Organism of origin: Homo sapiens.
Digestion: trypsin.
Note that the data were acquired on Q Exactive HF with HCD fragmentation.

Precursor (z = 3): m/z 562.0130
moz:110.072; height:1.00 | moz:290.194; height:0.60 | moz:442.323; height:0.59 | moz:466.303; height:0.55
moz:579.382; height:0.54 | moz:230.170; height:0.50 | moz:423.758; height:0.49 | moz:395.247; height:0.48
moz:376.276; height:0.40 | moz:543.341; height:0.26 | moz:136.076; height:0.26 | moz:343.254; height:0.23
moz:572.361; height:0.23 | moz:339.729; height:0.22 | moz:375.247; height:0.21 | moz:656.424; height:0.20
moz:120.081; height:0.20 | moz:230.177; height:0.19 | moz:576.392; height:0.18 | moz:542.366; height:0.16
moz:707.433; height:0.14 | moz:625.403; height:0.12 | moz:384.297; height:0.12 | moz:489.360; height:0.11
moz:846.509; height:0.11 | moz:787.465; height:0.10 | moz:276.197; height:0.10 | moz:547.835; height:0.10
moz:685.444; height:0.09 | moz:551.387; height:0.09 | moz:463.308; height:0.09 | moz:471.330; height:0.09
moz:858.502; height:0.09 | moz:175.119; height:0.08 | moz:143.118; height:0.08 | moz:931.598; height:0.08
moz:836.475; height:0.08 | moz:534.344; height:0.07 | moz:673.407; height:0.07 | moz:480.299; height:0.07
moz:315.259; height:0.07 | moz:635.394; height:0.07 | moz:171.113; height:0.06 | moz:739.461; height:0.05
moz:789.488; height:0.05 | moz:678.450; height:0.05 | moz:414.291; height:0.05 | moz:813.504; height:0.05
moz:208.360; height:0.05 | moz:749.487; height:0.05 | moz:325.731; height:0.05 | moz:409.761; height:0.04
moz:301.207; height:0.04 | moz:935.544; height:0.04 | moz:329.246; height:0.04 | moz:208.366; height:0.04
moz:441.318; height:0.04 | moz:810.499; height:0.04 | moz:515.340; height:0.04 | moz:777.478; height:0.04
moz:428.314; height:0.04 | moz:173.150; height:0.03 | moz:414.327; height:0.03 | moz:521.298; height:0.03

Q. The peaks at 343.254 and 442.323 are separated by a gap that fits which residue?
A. They sit 99.069 apart, and that matches valine (V) (residue mass 99.068).

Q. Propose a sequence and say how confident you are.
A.
1. (tmt)-LVHVAVEMSLK(tmt) - very strong

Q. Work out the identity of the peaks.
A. 110.072 is H immonium; 143.118 is int. VA-CO; 171.113 is int. VA; 230.170 is whole tag; 290.194 is b3 2+; 315.259 is a1; 339.729 is b4 2+; 343.254 is b1; 375.247 is b5 2+; 376.276 is y1; 414.327 is a2; 442.323 is b2; 480.299 is b7-H2O 2+; 489.360 is y2; 551.387 is a3; 576.392 is y3; 579.382 is b3; 678.450 is b4; 707.433 is y4; 749.487 is b5; 836.475 is y5; 935.544 is y6